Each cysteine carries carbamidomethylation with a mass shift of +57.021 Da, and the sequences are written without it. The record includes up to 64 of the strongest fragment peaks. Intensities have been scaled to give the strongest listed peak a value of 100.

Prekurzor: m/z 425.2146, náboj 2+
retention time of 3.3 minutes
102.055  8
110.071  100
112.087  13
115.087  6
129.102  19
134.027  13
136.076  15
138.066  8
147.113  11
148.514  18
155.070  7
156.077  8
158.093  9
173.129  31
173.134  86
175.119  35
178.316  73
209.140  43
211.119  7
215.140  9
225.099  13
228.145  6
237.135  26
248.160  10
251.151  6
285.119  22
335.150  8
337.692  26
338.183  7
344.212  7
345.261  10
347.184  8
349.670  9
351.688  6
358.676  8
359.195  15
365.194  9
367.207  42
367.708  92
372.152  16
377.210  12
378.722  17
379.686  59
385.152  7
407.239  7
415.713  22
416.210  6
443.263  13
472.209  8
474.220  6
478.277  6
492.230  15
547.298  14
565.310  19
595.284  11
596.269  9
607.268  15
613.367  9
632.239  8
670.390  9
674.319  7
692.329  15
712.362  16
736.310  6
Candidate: HVQLSHE [near certain]
Modified residues: none
Mass error: +0.7 ppm
Intensity explained: 28%
Bond coverage: 6 of 6
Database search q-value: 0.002
Species: Homo sapiens
Cleavage: one end was not made by the enzyme
What each peak is: {"285.119": "y(2)", "372.152": "y(3)", "712.362": "y(6)", "237.135": "b(2)", "365.194": "b(3)", "478.277": "b(4)", "565.310": "b(5)", "351.688": "b(6)++", "595.284": "y(5)-H2O", "596.269": "y(5)-NH3", "347.184": "b(3)-H2O", "547.298": "b(5)-H2O", "209.140": "a(2)", "416.210": "precursor-H2O++", "338.183": "int(LSH)", "102.055": "imm E", "110.071": "imm H"}

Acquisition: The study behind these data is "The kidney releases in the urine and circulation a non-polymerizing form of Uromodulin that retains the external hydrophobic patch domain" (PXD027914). The sample was sourced from Homo sapiens. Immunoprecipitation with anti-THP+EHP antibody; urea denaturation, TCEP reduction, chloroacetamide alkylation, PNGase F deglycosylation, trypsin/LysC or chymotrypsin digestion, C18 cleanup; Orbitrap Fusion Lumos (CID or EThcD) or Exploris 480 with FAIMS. The sample: method: Orbitrap Fusion Lumos, trypsin digest, EThcD. Digestion: trypsin. Fragment ions were generated by HCD.